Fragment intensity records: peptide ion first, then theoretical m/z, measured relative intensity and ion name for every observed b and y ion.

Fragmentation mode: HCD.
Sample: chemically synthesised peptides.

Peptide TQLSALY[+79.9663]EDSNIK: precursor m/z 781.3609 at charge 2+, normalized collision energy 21
230.11; 999 <b2>
1219.52; 879 <y10>
948.37; 659 <y7>
1132.49; 609 <y9>
343.20; 599 <b3>
1061.46; 599 <y8>
1332.61; 589 <y11>
666.81; 410 <y11(2+)>
614.35; 230 <b6>
705.34; 230 <y6>
430.23; 190 <b4>
501.27; 180 <b5>
147.11; 80 <y1>
576.30; 80 <y5>
260.20; 70 <y2>
857.38; 60 <b7>

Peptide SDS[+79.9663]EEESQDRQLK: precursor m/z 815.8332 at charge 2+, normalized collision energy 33
874.47; 999 <y7>
544.36; 779 <y4>
1003.52; 669 <y8>
1132.56; 539 <y9>
566.78; 420 <y9(2+)>
147.11; 410 <y1>
631.30; 340 <y10(2+)>
659.38; 310 <y5>
787.44; 280 <y6>
260.20; 240 <y2>
1261.60; 230 <y10>
502.26; 160 <y8(2+)>
388.26; 100 <y3>
370.06; 90 <b3>
437.74; 60 <y7(2+)>
1484.55; 60 <b12>
203.07; 40 <b2>
499.11; 40 <b4>
1371.47; 40 <b11>
628.15; 30 <b5>

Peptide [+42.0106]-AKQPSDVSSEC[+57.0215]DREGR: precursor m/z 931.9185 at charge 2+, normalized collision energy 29
747.32; 999 <y13(2+)>
517.28; 829 <y4>
1194.52; 779 <y10>
669.32; 749 <b6>
597.76; 559 <y10(2+)>
232.14; 529 <y2>
370.21; 500 <b3>
1346.55; 370 <b12>
242.15; 310 <b2>
875.39; 270 <y15(2+)>
175.12; 260 <y1>
361.18; 190 <y3>
811.35; 170 <y14(2+)>
1493.63; 170 <y13>

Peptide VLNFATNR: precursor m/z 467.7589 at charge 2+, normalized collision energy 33
722.36; 999 <y6>
608.32; 350 <y5>
461.25; 330 <y4>
213.16; 190 <b2>
835.44; 170 <y7>
390.21; 150 <y3>
175.12; 100 <y1>
327.20; 80 <b3>
289.16; 30 <y2>

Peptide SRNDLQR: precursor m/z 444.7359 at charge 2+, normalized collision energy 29
473.21; 999 <b4>
416.26; 779 <y3>
175.12; 759 <y1>
645.33; 519 <y5>
714.35; 450 <b6>
586.29; 410 <b5>
531.29; 170 <y4>
303.18; 150 <y2>
244.14; 120 <b2>
401.22; 80 <y6(2+)>
358.18; 30 <b3>

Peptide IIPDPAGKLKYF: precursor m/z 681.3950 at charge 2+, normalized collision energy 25
568.31; 999 <y10(2+)>
462.27; 160 <y8(2+)>
1135.61; 140 <y10>
227.18; 100 <b2>
923.53; 100 <y8>
329.15; 30 <y2>
624.85; 30 <y11(2+)>
519.78; 20 <y9(2+)>
598.86; 10 <b11(2+)>

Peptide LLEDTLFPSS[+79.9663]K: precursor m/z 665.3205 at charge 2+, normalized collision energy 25
227.18; 999 <b2>
1103.47; 959 <y9>
498.20; 949 <y4>
645.26; 779 <y5>
974.42; 490 <y8>
832.45; 380 <b7>
685.38; 350 <b6>
572.29; 300 <b5>
859.40; 300 <y7>
758.35; 290 <y6>
356.22; 270 <b3>
471.24; 150 <b4>
608.78; 150 <y10(2+)>
147.11; 130 <y1>
552.24; 120 <y9(2+)>
1216.55; 110 <y10>
401.14; 60 <y3>

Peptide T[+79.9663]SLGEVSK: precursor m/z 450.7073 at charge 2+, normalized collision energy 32
519.28; 999 <y5>
719.39; 609 <y7>
632.36; 400 <y6>
234.14; 290 <y2>
147.11; 230 <y1>
333.21; 170 <y3>
316.68; 70 <y6(2+)>
462.26; 70 <y4>
360.20; 60 <y7(2+)>

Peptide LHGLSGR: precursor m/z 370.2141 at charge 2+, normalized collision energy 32
489.28; 999 <y5>
313.67; 669 <y6(2+)>
251.15; 310 <b2>
175.12; 200 <y1>
432.26; 120 <y4>
308.17; 70 <b3>
319.17; 40 <y3>
626.34; 20 <y6>

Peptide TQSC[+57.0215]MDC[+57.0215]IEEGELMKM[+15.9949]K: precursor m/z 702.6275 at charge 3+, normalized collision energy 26
938.88; 999 <y15(2+)>
230.11; 360 <b2>
895.37; 180 <y14(2+)>
815.35; 110 <y13(2+)>
749.83; 70 <y12(2+)>
692.32; 50 <y11(2+)>
317.15; 40 <b3>
852.43; 40 <y7>
981.47; 40 <y8>
1110.52; 40 <y9>
147.11; 20 <y1>
294.15; 20 <y2>
422.24; 20 <y3>
491.24; 20 <y8(2+)>
553.28; 20 <y4>
555.76; 20 <y9(2+)>
666.37; 20 <y5>
1002.91; 10 <y16(2+)>

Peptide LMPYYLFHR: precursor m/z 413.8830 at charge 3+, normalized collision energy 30
735.39; 999 <y5>
898.46; 589 <y6>
572.33; 450 <y4>
459.25; 390 <y3>
175.12; 270 <y1>
498.26; 200 <y7(2+)>
312.18; 150 <y2>
245.13; 90 <b2>
449.73; 80 <y6(2+)>
368.20; 70 <y5(2+)>
995.51; 30 <y7>
156.59; 10 <y2(2+)>